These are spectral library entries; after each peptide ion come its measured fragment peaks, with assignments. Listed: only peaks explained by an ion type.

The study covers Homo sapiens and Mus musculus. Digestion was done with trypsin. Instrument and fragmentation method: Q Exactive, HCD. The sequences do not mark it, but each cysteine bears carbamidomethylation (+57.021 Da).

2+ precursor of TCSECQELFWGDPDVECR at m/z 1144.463
175.12   3 y1
262.09   8 b2
289.10   2 CQ internal
335.15   17 y2
418.14   3 ECQ internal
460.15   4 b4-H2O
464.19   7 y3
563.26   14 y4
775.34   100 y6
890.36   7 y7
895.29   8 b7
947.39   36 y8
990.37   3 b8-H2O
1008.38   3 b8
1009.38   3 b8 isotope
1133.47   33 y9
1280.53   33 y10
1393.63   18 y11
1522.68   4 y12
Estimated confidence: 0.99

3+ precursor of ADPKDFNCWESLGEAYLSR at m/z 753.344
159.09   51 imm. W
173.13   25 SL-CO internal
175.12   36 y1
187.07   10 b2
201.12   12 SL internal
262.15   7 y2
609.34   9 y5
720.36   10 y6-H2O
738.39   11 y6
795.40   100 y7
891.46   10 y8-NH3
908.48   15 y8
995.51   37 y9
1124.57   12 y10
Estimated confidence: 0.99

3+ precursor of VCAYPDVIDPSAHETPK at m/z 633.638
136.08   55 imm. Y
147.11   43 y1
232.11   17 a2
244.17   24 y2
260.11   49 b2
312.16   59 PDV internal
331.14   62 b3
433.72   32 y8^2+
540.27   41 PDVID internal
611.31   17 y5
703.35   37 y13^2+
769.38   18 y7
805.36   19 b7
866.44   100 y8
981.46   52 y9
1094.55   28 y10
Estimated confidence: 0.99

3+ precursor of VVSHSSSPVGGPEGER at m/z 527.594
110.07   10 imm. H
127.09   7 GP-CO internal
155.08   4 GP internal
169.13   10 PV-CO internal
171.15   8 a2
175.12   17 y1
197.13   4 PV internal
199.11   4 PE-CO internal
225.10   5 SH internal
227.10   4 PE internal
294.14   34 y5^2+
322.66   5 y6^2+
333.66   5 b7-H2O^2+
361.18   21 y3
382.19   10 b8-H2O^2+
391.20   9 b8^2+
423.24   4 b4
449.22   5 y9^2+
490.22   15 y4
510.27   7 b5
587.28   23 y5
597.30   5 b6
601.80   4 b13-H2O^2+
644.30   14 y6
666.32   38 b7-H2O
684.33   39 b7
701.32   100 y7
781.39   4 b8
800.39   12 y8
Estimated confidence: 0.99